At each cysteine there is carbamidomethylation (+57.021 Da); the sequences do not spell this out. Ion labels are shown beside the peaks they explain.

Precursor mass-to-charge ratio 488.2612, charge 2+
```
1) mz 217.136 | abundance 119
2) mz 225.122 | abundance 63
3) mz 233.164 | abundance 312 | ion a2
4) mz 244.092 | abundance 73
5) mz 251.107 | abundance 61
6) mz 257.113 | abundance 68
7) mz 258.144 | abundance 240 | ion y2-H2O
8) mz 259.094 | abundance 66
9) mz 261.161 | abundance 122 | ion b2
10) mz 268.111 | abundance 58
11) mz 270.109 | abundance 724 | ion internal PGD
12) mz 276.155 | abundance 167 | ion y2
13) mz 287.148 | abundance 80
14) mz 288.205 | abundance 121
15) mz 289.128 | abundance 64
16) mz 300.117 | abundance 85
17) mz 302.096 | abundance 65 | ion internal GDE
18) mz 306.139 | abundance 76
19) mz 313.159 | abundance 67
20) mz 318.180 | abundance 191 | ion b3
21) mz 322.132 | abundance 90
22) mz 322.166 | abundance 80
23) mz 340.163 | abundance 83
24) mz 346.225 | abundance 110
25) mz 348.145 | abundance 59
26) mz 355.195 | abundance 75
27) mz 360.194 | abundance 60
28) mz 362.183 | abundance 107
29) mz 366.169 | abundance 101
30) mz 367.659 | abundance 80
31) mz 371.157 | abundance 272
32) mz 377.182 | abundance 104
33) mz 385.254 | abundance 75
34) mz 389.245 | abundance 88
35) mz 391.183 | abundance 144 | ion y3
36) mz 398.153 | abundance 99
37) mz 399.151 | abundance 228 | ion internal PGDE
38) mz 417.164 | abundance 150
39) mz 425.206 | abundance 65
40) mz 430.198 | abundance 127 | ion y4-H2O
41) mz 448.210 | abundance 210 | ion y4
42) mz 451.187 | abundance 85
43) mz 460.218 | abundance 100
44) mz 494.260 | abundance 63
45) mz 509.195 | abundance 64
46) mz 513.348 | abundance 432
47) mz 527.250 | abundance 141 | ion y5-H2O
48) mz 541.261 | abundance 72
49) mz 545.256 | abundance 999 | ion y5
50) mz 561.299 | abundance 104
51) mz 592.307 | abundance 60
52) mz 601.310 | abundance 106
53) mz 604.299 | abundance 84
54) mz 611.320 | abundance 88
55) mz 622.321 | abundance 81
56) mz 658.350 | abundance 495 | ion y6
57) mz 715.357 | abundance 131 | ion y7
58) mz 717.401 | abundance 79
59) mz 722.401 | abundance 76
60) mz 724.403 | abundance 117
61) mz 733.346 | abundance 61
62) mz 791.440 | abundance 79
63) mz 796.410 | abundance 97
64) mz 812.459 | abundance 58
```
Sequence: IFGLPGDEK (prob. 0.99)
Chemical formula: C45H70N10O14 | Calculated mass: 974.5073 Da | Bond coverage: 6 of 8 | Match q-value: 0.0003 | Precursor neutral mass: 974.508 Da | Order taken from the database: I1-F2, E8-K9

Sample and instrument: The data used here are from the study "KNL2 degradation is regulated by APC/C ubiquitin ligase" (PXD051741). The sample comes from Arabidopsis thaliana. GS-tagged KNL2 was affinity-purified on IgG magnetic beads from PSB-D cell extracts, separated by SDS-PAGE, and the gel lanes were sliced and digested in-gel with trypsin. Peptides were run on a C18 nanoLC coupled to a maXis plus UHR-QTOF with DDA and CID. Conditions of this sample: extract: IgG bead affinity purification, in-gel tryptic digest. Digestion enzyme: trypsin. Run on maXis.